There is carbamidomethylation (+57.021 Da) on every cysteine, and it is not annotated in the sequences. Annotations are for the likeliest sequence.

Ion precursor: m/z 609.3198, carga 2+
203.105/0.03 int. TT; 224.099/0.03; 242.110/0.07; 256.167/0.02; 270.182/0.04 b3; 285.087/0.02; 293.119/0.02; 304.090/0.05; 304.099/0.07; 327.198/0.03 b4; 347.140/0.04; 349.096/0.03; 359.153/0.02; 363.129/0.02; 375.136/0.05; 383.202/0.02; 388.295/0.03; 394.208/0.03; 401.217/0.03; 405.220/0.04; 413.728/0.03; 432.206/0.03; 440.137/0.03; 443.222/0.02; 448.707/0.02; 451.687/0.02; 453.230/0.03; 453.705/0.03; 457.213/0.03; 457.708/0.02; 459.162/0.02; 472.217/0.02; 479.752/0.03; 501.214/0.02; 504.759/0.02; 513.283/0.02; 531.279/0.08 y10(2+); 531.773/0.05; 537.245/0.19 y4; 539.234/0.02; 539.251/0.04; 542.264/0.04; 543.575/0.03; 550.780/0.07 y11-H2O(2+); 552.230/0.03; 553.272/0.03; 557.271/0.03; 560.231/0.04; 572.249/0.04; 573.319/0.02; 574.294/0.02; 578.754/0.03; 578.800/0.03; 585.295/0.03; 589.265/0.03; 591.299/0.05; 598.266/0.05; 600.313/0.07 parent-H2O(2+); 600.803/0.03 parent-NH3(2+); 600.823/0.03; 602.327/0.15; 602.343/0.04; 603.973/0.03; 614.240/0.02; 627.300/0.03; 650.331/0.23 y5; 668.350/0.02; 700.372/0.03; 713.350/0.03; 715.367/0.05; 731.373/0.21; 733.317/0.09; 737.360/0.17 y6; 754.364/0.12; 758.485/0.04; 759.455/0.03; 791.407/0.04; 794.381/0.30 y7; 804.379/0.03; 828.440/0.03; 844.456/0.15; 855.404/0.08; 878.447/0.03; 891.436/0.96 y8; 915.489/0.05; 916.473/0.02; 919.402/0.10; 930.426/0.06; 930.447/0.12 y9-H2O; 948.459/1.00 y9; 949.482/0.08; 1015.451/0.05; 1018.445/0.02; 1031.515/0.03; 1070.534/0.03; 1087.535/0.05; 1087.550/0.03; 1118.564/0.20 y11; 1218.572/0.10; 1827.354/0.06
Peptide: VGIGPGSICTTR
How sure: 0.99
Alternatives: none in contention
PTMs: only the fixed ones | Elemental formula: C50H88N16O17S | Theoretical neutral mass: 1216.6234 Da | Error: +1.3 ppm | Matched intensity: 50% | Source protein: Inosine-5'-monophosphate dehydrogenase (guaB, A0A0H3C768) | Location: 295-306 | Protein's organism: Caulobacter vibrioides | Residues the ladder does not order: C9-R12

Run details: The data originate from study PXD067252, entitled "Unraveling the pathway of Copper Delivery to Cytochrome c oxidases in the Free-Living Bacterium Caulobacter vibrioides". The sample was obtained from Caulobacter vibrioides NA1000. Sample details: strain: NA1000; material: whole cells. Protease used: trypsin. Recorded on timsTOF Pro.